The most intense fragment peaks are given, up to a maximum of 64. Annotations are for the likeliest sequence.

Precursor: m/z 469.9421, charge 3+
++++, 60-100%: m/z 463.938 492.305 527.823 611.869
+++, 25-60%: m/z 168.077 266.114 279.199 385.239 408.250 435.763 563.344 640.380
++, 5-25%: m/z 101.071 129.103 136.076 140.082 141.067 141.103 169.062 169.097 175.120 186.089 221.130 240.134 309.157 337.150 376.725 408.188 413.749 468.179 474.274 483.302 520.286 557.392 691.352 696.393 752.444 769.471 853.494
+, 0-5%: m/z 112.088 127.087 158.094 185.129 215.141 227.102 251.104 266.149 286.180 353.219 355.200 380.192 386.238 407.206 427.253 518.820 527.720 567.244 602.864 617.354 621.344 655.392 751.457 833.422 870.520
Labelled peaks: 175.12 is y1, 557.39 is y4, 279.20 is y4++, 769.47 is y6, 385.24 is y6++, 870.52 is y7, 435.76 is y7++, 492.31 is y8++, 527.82 is y9++, 563.34 is y10++, 611.87 is y11++, 408.25 is y11+++, 640.38 is y12++, 186.09 is b2, 617.35 is b12++, 655.39 is y5-NH3, 751.46 is y6-H2O, 752.44 is y6-NH3, 376.73 is y6-NH3++, 853.49 is y7-NH3, 427.25 is y7-NH3++, 483.30 is y8-H2O++, 518.82 is y9-H2O++, 602.86 is y11-H2O++, 168.08 is b2-H2O, 169.06 is b2-NH3, 266.11 is b3-NH3, 337.15 is b4-NH3, 407.21 is b5-H2O, 408.19 is b5-NH3, 520.29 is b6-H2O, 621.34 is b7-H2O, 833.42 is b9-H2O, 101.07 is a1, 158.09 is a2, 463.94 is p-H2O+++, 141.10 is int(PA-CO), 169.10 is int(PA), 185.13 is int(AL), 215.14 is int(LT), 240.13 is int(PAA), 286.18 is int(ALT), 353.22 is int(PAAL), 112.09 is R-NH3 immonium
Putative peptide: QGPAALTPDLLRR
Estimated confidence: almost certain, 99%
Mods: none | Molecular formula: C61H106N20O18 | Mass error: +3.6 ppm | Explained intensity: 87% | Backbone bonds with an ion: 9 of 12 | Protein match: Carbamoyl phosphate synthase large chain (carB, A0A1M6BTE4) | Position in protein: 473-485 | Neutral mass: 1406.804 Da

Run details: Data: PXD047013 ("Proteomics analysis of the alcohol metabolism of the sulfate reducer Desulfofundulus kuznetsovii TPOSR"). Taxonomy: Desulfofundulus sp. TPOSR. Recorded for this sample: strain: TPOSR (DSM 110707); genome: GCF_011393055.1; material: cells; treatment: lactate (20 mM) as electron donor; time: mid-exponential phase. The proteins underwent trypsin digestion. Setup: Orbitrap Exploris 480, HCD.